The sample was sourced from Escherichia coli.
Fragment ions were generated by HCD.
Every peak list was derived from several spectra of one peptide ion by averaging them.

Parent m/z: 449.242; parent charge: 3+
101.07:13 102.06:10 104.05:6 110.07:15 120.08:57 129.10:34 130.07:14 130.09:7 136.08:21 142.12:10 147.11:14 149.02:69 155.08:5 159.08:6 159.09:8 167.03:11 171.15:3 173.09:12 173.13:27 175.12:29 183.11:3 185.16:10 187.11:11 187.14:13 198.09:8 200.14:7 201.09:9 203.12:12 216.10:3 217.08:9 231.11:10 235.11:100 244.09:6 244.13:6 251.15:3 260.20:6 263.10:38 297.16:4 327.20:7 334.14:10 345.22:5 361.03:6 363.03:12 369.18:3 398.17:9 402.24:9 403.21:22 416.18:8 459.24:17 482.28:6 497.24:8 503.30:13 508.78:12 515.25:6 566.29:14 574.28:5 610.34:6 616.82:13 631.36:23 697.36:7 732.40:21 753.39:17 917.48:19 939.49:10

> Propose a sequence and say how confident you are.
AENTVVTGAGWLK (0.99)

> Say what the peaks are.
102.06 E immonium; 129.10 y1-H2O; 130.09 y1-NH3; 147.11 y1; 159.09 W immonium; 173.09 a2; 201.09 b2; 260.20 y2; 398.17 b4-H2O; 416.18 b4; 497.24 b5-H2O; 503.30 y4; 515.25 b5; 631.36 y6; 732.40 y7

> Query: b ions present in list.
b2, b4 and b5.

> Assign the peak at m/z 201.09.
Ion: b2. m/z: 201.09. Corresponds to the first 2 residues (AE), charge 1+.